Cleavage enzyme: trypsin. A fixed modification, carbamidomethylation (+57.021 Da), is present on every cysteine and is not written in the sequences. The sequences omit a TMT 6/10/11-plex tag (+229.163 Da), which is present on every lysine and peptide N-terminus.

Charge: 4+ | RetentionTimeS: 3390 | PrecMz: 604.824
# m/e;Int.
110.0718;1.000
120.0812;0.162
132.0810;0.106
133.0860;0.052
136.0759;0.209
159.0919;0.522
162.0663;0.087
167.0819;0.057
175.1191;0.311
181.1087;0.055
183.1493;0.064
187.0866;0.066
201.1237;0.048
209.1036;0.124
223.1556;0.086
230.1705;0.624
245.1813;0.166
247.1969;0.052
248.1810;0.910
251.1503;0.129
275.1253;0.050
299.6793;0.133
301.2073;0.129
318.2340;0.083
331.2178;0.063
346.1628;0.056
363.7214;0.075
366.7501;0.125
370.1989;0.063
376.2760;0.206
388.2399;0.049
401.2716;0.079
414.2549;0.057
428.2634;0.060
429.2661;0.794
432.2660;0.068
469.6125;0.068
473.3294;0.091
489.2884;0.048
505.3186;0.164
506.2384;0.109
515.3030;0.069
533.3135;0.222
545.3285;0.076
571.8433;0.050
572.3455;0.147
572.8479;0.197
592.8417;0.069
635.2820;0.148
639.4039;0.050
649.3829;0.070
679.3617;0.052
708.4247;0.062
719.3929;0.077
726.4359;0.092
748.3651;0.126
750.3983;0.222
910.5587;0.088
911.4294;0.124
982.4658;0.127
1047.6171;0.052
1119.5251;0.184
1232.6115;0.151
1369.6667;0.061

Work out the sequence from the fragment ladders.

Precursor m/z 604.824 at 4+ works out to 2415.267 Da neutral mass.

Reading the y ions from the C-terminus, with water plus a proton (19.018) as the start:
y1 175.1191: +156.1013 = R
y(n) 506.2384: +331.1193 = a gap of unknown composition
y(n) 635.2820: +129.0436 = E
y(n) 748.3651: +113.0831 = L/I
y(n) 911.4294: +163.0643 = Y
y(n) 982.4658: +71.0364 = A
y(n) 1119.5251: +137.0593 = H
y(n) 1232.6115: +113.0864 = L/I
y(n) 1369.6667: +137.0552 = H
Subtracting the last y ion from MH+: 1046.61 = a gap of unknown composition

b ions read from the N-terminal end; the starting point is a proton (1.007):
b1 301.2073: +300.2000 = A with the terminal +229.16
b2 429.2661: +128.0588 = Q
b4 639.4039: +210.1378 = tentatively L/I + P, order unknown
b5 726.4359: +87.0320 = S
b7 910.5587: +184.1228 = tentatively A + L/I, order unknown
b8 1047.6171: +137.0584 = H

Result: AQ[210.1378]S[184.1228]HHLHAYLE[331.1193]R, incomplete where a mass is shown. I and L are not distinguished.

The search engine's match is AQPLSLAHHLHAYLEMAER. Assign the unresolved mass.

PL accounts for the 210.1378 gap (calc. 210.137).
LA accounts for the 184.1228 gap (calc. 184.121).
MAE accounts for the 331.1193 gap (calc. 331.120).
Calculated mass 2415.268 Da; observed 2415.267 Da.

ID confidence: very high
Matched peaks: 175.1191 (y1), 506.2384 (y4), 635.2820 (y5), 748.3651 (y6), 911.4294 (y7), 982.4658 (y8), 1119.5251 (y9), 1232.6115 (y10), 1369.6667 (y11), 301.2073 (b1), 429.2661 (b2), 639.4039 (b4), 726.4359 (b5), 910.5587 (b7), 1047.6171 (b8), 592.8417 (b9++), 649.3829 (b10++), 708.4247 (b5-H2O), 515.3030 (b8-H2O++), 401.2716 (a2), 181.1087 (int AH-CO), 201.1237 (int LS), 209.1036 (int AH), 223.1556 (int HL-CO), 251.1503 (int HL), 275.1253 (int HH), 346.1628 (int AHH), 110.0718 (immonium H), 136.0759 (immonium Y), 230.1705 (cleaved tag)